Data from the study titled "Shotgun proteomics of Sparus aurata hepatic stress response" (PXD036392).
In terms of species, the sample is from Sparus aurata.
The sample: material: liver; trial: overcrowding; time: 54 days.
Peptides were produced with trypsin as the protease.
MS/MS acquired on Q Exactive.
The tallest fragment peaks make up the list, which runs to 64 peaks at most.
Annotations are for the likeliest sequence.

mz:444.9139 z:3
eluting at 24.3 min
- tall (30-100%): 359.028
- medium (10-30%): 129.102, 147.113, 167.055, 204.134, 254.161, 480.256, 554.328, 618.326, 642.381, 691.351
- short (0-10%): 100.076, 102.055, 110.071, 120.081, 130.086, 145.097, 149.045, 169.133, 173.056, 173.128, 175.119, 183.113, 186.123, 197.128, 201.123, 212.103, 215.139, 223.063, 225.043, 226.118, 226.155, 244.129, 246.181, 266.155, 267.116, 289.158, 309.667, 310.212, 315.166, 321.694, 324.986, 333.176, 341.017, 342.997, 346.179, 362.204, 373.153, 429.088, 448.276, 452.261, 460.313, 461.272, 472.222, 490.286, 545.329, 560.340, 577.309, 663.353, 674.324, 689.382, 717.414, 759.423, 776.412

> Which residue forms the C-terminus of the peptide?
Lysine, K.

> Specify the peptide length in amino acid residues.
Number of residues: 12.

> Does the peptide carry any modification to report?
No, none to report.

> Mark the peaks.
147.113 y1+ +K; 204.134 y2+ +G; 333.176 y3+ +E; 545.329 y5+ +VI; 642.381 y6+ +P; 321.694 y6++; 254.161 b2+ +PR; 480.256 b4+ +PE; 577.309 b5+ +P; 289.158 b5++; 691.351 b6+ +N; 346.179 b6++; 129.102 y1-H2O+; 130.086 y1-NH3+; 186.123 y2-H2O+; 315.166 y3-H2O+; 674.324 b6-NH3+; 452.261 a4+; 663.353 a6+; 310.212 internal PVI; 102.055 imm E

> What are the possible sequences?
PRPEPNPVIEGK
ID confidence: 99%

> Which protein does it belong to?
NADH dehydrogenase [ubiquinone] 1 alpha subcomplex subunit 8 (NDUFA8, A0A671XTE8), residues 146 to 157.